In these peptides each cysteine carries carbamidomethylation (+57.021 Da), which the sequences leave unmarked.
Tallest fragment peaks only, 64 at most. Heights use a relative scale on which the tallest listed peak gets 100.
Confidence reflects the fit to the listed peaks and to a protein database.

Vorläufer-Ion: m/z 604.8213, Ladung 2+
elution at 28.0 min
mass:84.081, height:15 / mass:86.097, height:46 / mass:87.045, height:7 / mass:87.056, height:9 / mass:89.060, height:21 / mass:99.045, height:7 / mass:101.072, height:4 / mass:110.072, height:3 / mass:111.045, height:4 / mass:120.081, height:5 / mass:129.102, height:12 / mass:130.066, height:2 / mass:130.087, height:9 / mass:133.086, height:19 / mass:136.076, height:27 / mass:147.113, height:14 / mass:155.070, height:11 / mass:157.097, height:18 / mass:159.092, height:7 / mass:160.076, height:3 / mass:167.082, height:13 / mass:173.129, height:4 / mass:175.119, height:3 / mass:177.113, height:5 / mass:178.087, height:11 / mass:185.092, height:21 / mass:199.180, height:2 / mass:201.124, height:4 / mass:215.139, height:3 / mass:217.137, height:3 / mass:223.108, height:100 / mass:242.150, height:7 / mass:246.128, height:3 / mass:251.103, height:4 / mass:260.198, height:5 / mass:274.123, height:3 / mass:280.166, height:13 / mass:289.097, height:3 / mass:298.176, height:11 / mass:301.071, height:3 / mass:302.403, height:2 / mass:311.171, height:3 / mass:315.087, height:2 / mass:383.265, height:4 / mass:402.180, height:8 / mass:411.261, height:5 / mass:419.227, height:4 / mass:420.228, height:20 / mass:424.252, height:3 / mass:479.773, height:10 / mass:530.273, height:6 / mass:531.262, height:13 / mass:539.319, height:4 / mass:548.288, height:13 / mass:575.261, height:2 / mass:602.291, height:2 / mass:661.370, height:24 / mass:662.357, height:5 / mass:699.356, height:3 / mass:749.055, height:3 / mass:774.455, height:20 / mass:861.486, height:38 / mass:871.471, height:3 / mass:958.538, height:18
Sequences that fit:
1. SYPSLLQCLK (confident)
Modified residues: only the fixed ones; Chemical formula: C54H89N13O16S; Precursor mass error: +0.8 ppm; Bonds covered: 8 of 9; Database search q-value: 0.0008; Source protein: Trypsin (P00761); Residues: 138-147; Species: Sus scrofa; Residues whose order the peaks leave open: S1-Y2
Explained peaks:
- a2, 223.108
- imm. L/I, 86.097
- y7, 861.486
- imm. Y, 136.076
- y5, 661.370
- internal-PS, 185.092
- y3, 420.228
- y6, 774.455
- y8, 958.538
- internal-PS-CO, 157.097
- imm. K-NH3, 84.081
- y1, 147.113
- y4, 548.288
- internal-PS-H2O, 167.082
- internal-PSL-H2O, 280.166
- y4-NH3, 531.262
- y1-H2O, 129.102
- internal-PSL, 298.176
- y8++, 479.773
- y1-NH3, 130.087
- internal-LQC, 402.180
- internal-LQ, 242.150
- y4-H2O, 530.273
- internal-PSLL, 411.261
- y2, 260.198
- internal-SL, 201.124
- b2, 251.103
- internal-SL-CO, 173.129
- internal-PSLLQ, 539.319
- imm. Q, 101.072
- internal-QC, 289.097
- internal-CL-CO, 246.128
- internal-CL, 274.123

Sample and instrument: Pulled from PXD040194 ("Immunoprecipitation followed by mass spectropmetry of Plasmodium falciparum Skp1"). Species of origin: Plasmodium falciparum 3D7. Digested with trypsin. The fragmentation method was HCD, and the measurements were made on Q Exactive HF.